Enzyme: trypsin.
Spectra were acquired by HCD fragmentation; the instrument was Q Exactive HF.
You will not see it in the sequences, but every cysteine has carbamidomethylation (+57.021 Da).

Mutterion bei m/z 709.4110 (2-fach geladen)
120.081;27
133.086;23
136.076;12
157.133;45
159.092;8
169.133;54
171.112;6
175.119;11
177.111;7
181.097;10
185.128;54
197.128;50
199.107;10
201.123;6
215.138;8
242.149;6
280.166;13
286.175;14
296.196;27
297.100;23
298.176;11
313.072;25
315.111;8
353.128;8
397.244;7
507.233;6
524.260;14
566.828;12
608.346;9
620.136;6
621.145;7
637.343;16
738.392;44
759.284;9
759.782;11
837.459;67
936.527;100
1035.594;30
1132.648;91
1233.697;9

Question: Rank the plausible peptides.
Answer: ALTPVVVTLWYR, 99%

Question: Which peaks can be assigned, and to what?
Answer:
136.076	imm. Y
157.133	a2
159.092	imm. W
169.133	int. PV-CO
171.112	int. TP-CO
175.119	y1
181.097	int. TP-H2O
185.128	b2
197.128	int. PV
199.107	int. TP
201.123	int. VT
215.138	int. LT
280.166	int. TPV-H2O
286.175	b3
296.196	int. PVV
298.176	int. TPV
397.244	int. TPVV
507.233	y3-NH3
524.260	y3
566.828	y9++
608.346	y10-H2O++
637.343	y4
738.392	y5
837.459	y6
936.527	y7
1035.594	y8
1132.648	y9
1233.697	y10

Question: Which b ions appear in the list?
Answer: b2 and b3.

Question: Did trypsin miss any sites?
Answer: No site was missed.